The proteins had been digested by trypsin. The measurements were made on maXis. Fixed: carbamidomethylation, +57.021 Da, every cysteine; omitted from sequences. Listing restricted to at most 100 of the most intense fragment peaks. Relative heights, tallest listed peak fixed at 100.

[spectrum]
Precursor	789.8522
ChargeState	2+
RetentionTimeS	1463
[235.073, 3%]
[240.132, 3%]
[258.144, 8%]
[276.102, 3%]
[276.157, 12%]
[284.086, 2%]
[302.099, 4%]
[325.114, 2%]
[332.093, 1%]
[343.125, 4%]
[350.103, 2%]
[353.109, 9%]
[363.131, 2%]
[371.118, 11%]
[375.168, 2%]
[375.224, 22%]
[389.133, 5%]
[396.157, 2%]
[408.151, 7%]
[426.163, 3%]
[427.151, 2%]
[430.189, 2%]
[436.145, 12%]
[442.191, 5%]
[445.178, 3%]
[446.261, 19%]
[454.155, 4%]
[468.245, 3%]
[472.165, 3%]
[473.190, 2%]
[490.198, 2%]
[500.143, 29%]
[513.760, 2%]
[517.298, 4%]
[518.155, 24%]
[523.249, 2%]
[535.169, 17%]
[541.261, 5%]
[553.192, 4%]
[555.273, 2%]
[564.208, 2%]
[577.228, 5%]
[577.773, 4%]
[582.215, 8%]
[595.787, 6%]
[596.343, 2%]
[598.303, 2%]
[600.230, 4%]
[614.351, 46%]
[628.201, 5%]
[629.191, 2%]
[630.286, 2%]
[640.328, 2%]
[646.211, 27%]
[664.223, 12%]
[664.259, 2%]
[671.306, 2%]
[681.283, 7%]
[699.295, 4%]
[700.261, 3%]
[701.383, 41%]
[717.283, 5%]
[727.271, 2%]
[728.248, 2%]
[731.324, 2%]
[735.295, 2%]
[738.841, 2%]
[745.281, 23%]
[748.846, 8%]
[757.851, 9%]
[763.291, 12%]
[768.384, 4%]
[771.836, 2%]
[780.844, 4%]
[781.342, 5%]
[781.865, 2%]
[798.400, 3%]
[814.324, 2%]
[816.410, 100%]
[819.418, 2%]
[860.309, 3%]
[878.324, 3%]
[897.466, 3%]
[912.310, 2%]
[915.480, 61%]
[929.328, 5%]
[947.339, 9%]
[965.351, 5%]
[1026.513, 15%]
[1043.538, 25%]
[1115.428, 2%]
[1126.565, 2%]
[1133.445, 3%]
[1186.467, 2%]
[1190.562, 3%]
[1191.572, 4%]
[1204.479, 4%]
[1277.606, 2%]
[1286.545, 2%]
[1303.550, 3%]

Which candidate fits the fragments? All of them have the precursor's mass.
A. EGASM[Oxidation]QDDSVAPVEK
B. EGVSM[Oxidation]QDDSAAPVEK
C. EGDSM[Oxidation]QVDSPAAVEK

EGDSM[Oxidation]QVDSPAAVEK, labeled C. The b and y ion matches total 4 for A, 10 for B and 21 for C.

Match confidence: 0.99
Ion assignments:
- 276.157: y2
- 375.224: y3
- 446.261: y4
- 517.298: y5
- 614.351: y6
- 701.383: y7
- 816.410: y8
- 915.480: y9
- 1043.538: y10
- 1190.562: y11
- 595.787: y11^2
- 1277.606: y12
- 302.099: b3
- 389.133: b4
- 664.223: b6
- 763.291: b7
- 878.324: b8
- 965.351: b9
- 1133.445: b11
- 1204.479: b12
- 1303.550: b13
- 258.144: y2-18
- 596.343: y6-18
- 798.400: y8-18
- 897.466: y9-18
- 1026.513: y10-17
- 513.760: y10-17^2
- 284.086: b3-18
- 371.118: b4-18
- 472.165: b5-64
- 518.155: b5-18
- 600.230: b6-64
- 646.211: b6-18
- 699.295: b7-64
- 745.281: b7-18
- 814.324: b8-64
- 860.309: b8-18
- 947.339: b9-18
- 1115.428: b11-18
- 1186.467: b12-18
- 735.295: a7
- 757.851: parent-64^2
- 780.844: parent-18^2
- 781.342: parent-17^2
- 235.073: int. SM[Oxidation]
- 240.132: int. PAA
- 276.102: int. M[Oxidation]Q
- 332.093: int. DSM[Oxidation]-18
- 350.103: int. DSM[Oxidation]
- 363.131: int. SM[Oxidation]Q
- 375.168: int. M[Oxidation]QV
- 468.245: int. PAAVE
- 490.198: int. M[Oxidation]QVD
- 1191.572: y11 isotope